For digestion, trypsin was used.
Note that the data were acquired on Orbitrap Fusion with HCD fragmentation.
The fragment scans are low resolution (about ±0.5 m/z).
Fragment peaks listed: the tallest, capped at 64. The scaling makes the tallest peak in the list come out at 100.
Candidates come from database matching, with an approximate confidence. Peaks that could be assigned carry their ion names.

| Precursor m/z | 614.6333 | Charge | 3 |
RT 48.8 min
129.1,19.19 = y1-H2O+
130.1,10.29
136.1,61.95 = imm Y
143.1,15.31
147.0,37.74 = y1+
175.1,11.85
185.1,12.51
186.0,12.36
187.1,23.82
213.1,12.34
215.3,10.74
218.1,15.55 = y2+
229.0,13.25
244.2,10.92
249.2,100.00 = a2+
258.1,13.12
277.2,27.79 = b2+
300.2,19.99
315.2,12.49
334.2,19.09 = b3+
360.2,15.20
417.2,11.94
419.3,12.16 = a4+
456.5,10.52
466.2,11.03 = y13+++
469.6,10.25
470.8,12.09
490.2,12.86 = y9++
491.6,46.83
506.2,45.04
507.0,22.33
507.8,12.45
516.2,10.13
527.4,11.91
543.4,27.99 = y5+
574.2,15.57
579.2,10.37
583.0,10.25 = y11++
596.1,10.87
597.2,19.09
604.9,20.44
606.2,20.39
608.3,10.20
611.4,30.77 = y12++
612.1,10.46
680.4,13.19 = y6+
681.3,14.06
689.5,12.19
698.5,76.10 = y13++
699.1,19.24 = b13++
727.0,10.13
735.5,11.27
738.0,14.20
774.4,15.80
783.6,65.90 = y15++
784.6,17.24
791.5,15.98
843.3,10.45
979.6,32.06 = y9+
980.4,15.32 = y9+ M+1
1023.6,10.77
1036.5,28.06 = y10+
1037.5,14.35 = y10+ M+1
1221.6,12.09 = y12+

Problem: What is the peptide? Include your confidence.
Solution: YIGIC(+71.04)GQGPSDHPDLAK
Reliability: 90%

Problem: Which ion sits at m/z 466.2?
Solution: The signal at m/z 466.2 corresponds to y13+++, namely the last 13 residues (CGQGPSDHPDLAK), charge 3+.

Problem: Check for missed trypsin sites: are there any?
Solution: No site was missed.